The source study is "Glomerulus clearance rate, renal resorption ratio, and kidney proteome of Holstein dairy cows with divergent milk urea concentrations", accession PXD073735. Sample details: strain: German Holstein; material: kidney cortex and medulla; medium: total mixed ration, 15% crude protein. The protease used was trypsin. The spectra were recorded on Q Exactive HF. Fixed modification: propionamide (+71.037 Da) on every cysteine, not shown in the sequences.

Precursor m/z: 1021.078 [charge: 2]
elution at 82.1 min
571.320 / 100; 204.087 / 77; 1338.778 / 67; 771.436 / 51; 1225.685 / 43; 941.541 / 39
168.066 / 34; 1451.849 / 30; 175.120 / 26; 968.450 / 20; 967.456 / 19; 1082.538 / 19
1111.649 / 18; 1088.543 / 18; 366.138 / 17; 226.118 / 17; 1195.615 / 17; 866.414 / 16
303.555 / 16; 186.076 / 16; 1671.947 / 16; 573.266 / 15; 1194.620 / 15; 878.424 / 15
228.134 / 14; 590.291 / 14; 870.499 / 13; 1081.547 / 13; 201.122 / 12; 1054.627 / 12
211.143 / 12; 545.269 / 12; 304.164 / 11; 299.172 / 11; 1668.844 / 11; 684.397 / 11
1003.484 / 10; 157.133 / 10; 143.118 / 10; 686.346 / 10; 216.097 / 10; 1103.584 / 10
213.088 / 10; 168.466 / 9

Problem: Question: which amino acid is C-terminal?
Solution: R, arginine.

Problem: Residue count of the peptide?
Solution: The peptide has 20 residues.

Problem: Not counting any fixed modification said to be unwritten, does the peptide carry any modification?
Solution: Nope.

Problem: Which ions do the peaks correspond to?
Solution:
m/z 175.120: y1
m/z 304.164: y2
m/z 571.320: y5
m/z 684.397: y6
m/z 771.436: y7
m/z 870.499: y8
m/z 941.541: y9
m/z 1054.627: y10
m/z 1111.649: y11
m/z 1225.685: y12
m/z 1338.778: y13
m/z 1451.849: y14
m/z 1671.947: y16
m/z 299.172: b3
m/z 590.291: b6
m/z 573.266: b6-NH3
m/z 686.346: b7-NH3
m/z 157.133: a2
m/z 201.122: internal-SI
m/z 211.143: internal-IP
m/z 228.134: internal-LN

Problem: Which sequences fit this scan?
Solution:
1) ALNAGYILNGLAVSIPGLER - 0.99

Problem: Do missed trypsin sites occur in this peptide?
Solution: Zero.

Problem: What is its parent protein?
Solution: Coatomer subunit gamma-1 (COPG1, P53620), residues 541 to 560.

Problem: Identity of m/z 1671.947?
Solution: The peak at m/z 1671.947 is assigned to y16, which represents the last 16 residues (GYILNGLAVSIPGLER), charge 1+.

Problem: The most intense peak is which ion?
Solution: The annotation at m/z 571.320 is y5, which stands for the last 5 residues (PGLER), charge 1+.